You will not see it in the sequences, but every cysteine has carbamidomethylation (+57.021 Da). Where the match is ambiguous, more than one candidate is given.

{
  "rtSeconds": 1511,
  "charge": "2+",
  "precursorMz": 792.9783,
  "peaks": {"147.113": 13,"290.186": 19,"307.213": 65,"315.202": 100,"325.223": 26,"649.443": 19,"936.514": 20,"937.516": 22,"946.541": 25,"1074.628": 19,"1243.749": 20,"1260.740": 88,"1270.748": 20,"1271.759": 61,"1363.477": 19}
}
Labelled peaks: 147.113 = y1 | 315.202 = y3 | 936.514 = y9 | 1260.740 = y12 | 325.223 = b3 | 649.443 = b6 | 1074.628 = b10 | 1270.748 = b12 | 307.213 = b3-H2O | 937.516 = y9 isotope
Likeliest peptide: KPVPVKPAQEPVPAK
Estimated confidence: 0.90
Chemical formula: C74H125N19O19
Bonds covered: 5 of 14
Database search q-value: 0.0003
Order not fixed by the main ion series: K1-V3, P4-K6, P7-E10, P11-V12, P13-A14

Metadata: The sample comes from Mus musculus. The proteins were cleaved with trypsin. The mass spectrometer was Q Exactive.